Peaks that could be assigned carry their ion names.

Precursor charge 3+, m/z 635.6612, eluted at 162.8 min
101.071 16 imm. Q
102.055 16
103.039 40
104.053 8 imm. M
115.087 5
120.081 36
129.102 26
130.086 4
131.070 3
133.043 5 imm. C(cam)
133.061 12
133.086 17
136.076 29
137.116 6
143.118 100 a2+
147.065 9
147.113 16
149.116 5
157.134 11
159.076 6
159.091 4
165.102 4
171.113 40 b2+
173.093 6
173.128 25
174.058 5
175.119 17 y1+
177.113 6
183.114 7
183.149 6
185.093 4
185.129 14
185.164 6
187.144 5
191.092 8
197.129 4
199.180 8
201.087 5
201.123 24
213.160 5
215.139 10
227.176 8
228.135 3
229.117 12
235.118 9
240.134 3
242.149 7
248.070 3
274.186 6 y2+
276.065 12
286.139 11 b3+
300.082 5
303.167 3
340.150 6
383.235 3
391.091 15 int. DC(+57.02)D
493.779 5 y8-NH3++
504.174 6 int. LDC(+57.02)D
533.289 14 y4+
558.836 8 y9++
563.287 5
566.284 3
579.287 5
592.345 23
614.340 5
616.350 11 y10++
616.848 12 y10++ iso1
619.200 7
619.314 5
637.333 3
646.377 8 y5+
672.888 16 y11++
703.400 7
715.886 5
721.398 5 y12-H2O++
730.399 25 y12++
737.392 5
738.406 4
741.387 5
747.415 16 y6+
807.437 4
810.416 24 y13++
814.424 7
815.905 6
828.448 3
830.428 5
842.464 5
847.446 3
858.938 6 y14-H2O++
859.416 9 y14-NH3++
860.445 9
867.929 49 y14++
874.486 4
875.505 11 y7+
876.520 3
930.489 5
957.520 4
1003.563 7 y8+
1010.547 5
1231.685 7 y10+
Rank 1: GLDC(+57.02)DIDIQKTIQMVR
Confidence: 99%
Modified residues: carbamidomethylation on C4 | Elemental formula: C79H137N23O27S2 | Error: +6.4 ppm | Explained intensity: 43% | Protein: Tyrosine-protein phosphatase non-receptor type 6 (PTPN6, P29350) | Species: Homo sapiens | Order not fixed by the main ion series: G1-L2, Q13-M14

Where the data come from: The sample analysed here came from Homo sapiens. Experimental condition: material: breast tumour tissue (FFPE) spiked with super-SILAC mix. Digested with trypsin. Precursor fragmentation: HCD.